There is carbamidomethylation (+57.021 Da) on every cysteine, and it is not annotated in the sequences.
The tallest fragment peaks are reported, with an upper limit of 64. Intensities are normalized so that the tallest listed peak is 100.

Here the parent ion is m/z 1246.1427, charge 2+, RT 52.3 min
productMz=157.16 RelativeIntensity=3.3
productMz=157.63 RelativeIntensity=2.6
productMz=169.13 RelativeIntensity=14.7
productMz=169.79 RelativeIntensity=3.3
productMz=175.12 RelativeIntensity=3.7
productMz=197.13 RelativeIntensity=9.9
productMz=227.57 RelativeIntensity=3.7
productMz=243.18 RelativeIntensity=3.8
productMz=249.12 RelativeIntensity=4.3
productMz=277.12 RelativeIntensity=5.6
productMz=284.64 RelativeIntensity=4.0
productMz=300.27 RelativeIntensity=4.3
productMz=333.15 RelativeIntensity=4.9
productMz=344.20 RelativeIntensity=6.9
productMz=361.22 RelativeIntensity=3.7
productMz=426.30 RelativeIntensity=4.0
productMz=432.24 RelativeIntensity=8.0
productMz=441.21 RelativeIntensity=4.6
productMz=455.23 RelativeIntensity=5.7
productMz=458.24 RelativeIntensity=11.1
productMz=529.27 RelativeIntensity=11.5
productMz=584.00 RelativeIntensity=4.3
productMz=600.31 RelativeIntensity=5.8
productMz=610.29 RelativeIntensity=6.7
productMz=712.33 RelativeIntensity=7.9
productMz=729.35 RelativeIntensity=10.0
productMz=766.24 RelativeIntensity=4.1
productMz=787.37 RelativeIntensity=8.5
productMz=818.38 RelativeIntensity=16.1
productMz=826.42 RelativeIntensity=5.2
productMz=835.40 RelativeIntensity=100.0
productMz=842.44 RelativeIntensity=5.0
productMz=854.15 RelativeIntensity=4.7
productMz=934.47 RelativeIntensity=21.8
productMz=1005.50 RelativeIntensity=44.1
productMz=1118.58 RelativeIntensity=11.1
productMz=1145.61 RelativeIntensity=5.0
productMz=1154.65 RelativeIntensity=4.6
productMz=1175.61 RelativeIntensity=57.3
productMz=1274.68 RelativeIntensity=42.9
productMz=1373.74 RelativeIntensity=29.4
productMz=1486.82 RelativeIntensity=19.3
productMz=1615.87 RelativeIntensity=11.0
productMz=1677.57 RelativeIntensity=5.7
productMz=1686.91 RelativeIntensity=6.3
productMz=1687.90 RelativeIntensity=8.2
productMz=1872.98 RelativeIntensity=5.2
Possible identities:
* EFPVFNAAELVVGIAVPGAGNYTR, 0.99
Modifications: none | Molecular formula: C115H175N29O33 | Calculated monoisotopic mass: 2490.2907 Da | Bond coverage: 12 of 23 | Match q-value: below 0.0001 | From protein: Aspartate--tRNA ligase (aspS, A5FKJ2) | Position in protein: 306-329 | Protein's organism: Flavobacterium johnsoniae | Neutral mass: 2490.271 Da
Fragment annotation: 835.40: y8, 1175.61: y12, 1005.50: y10, 1274.68: y13, 1373.74: y14, 934.47: y9, 1486.82: y15, 818.38: y8-NH3, 169.13: int. PV-CO, 529.27: int. PVFNA, 458.24: int. PVFN, 1615.87: y16, 197.13: int. PV, 787.37: b7-H2O, 1687.90: y17 iso1, 344.20: int. FPV, 610.29: y5, 1686.91: y17, 600.31: int. PVFNAA, 455.23: b4-H2O, 277.12: b2, 333.15: int. FNA, 249.12: a2, 175.12: y1

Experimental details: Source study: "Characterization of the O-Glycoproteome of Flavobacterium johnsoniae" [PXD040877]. The material is from Flavobacterium johnsoniae UW101. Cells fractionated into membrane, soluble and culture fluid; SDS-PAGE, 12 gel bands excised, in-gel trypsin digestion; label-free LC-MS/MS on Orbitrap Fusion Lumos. Recorded for this sample: strain: UW101; material: soluble fraction; extract: SDS-PAGE gel bands, trypsin digest. The peptides result from digestion with trypsin. Acquired on Orbitrap Fusion Lumos.